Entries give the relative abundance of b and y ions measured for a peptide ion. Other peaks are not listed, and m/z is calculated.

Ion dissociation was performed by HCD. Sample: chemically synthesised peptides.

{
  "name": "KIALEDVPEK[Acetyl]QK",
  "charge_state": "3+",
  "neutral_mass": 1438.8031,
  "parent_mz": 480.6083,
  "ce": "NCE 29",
  "peak_list": [[147.113, 7.0, "y1+"], [242.186, 1.0, "b2+"], [275.171, 1.0, "y2+"], [313.223, 2.0, "b3+"], [335.692, 1.0, "b6++"], [336.190, 76.0, "y5++"], [426.307, 6.0, "b4+"], [445.277, 11.0, "y3+"], [555.350, 8.0, "b5+"], [574.320, 14.0, "y4+"], [670.377, 74.0, "b6+"], [671.372, 100.0, "y5+"], [769.445, 12.0, "b7+"], [770.441, 4.0, "y6+"]]
}

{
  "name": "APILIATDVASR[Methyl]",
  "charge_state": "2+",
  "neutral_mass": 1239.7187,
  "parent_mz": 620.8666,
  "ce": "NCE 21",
  "peak_list": [[169.097, 12.0, "b2+"], [189.135, 2.0, "y1+"], [276.167, 8.0, "y2+"], [282.181, 29.0, "b3+"], [347.204, 7.0, "y3+"], [395.265, 52.0, "b4+"], [446.272, 6.0, "y4+"], [480.280, 3.0, "y9++"], [508.349, 57.0, "b5+"], [536.822, 6.0, "y10++"], [561.299, 17.0, "y5+"], [579.386, 30.0, "b6+"], [585.348, 20.0, "y11++"], [662.347, 46.0, "y6+"], [680.434, 8.0, "b7+"], [733.384, 100.0, "y7+"], [795.461, 5.0, "b8+"], [846.468, 67.0, "y8+"], [894.529, 2.0, "b9+"], [959.552, 38.0, "y9+"], [965.567, 4.0, "b10+"], [1072.636, 10.0, "y10+"]]
}

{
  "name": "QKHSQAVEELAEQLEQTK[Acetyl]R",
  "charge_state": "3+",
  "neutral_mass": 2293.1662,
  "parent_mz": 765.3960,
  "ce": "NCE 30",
  "peak_list": [[175.119, 20.0, "y1+"], [257.161, 3.0, "b2+"], [345.224, 12.0, "y2+"], [390.212, 2.0, "b7++"], [446.272, 31.0, "y3+"], [454.733, 8.0, "b8++"], [472.762, 2.0, "y7++"], [519.254, 24.0, "b9++"], [574.331, 46.0, "y4+"], [575.796, 21.0, "b10++"], [609.310, 5.0, "b5+"], [611.315, 22.0, "b11++"], [675.836, 25.0, "b12++"], [680.347, 8.0, "b6+"], [703.373, 100.0, "y5+"], [739.865, 19.0, "b13++"], [779.416, 8.0, "b7+"], [796.407, 12.0, "b14++"], [816.457, 68.0, "y6+"], [860.929, 3.0, "b15++"], [908.458, 5.0, "b8+"], [944.516, 44.0, "y7+"], [1037.501, 10.0, "b9+"], [1073.559, 48.0, "y8+"], [1144.596, 33.0, "y9+"], [1150.585, 8.0, "b10+"], [1221.622, 6.0, "b11+"], [1257.680, 3.0, "y10+"], [1350.665, 4.0, "b12+"]]
}

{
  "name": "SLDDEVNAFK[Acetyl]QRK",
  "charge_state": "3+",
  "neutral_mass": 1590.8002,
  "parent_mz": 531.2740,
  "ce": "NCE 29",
  "peak_list": [[201.123, 11.0, "b2+"], [316.150, 2.0, "b3+"], [431.272, 2.0, "y3+"], [467.267, 6.0, "y7++"], [516.801, 8.0, "y8++"], [581.322, 9.0, "y9++"], [601.378, 3.0, "y4+"], [638.836, 16.0, "y10++"], [696.349, 100.0, "y11++"], [748.446, 5.0, "y5+"], [752.891, 4.0, "y12++"], [819.484, 4.0, "y6+"], [933.526, 7.0, "y7+"], [1032.595, 1.0, "y8+"]]
}